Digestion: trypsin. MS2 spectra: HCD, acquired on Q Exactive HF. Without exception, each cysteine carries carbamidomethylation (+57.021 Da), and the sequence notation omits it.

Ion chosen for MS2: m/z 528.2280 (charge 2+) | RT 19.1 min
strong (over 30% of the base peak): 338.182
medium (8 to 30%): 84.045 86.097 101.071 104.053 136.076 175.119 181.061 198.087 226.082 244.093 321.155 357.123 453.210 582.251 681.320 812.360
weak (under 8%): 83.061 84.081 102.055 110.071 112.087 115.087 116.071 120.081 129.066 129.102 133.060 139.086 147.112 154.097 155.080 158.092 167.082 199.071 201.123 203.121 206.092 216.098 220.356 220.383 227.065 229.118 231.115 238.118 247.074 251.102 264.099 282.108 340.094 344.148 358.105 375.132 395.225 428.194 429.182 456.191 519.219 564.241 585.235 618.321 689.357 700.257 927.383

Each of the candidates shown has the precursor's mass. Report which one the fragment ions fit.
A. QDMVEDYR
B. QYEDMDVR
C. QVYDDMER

Option: A; peptide: QDMVEDYR. Series b and y, matched ions: 9 for A, 2 for B and 2 for C.

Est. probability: 0.99
Assigned peaks:
84.05: immonium E-18
101.07: a1
102.06: immonium E
104.05: immonium M
112.09: immonium R-17
136.08: immonium Y
158.09: y1-17
175.12: y1
201.12: internal VE-28
203.12: internal MV-28
216.10: a2
226.08: b2-18
227.07: b2-17
229.12: internal VE
231.12: internal MV
244.09: b2
247.07: internal DM
321.16: y2-17
338.18: y2
357.12: b3-18
358.11: b3-17
375.13: b3
453.21: y3
456.19: b4-18
519.22: prec-18^2
564.24: y4-18
582.25: y4
585.24: b5-18
681.32: y5
700.26: b6-18
812.36: y6
927.38: y7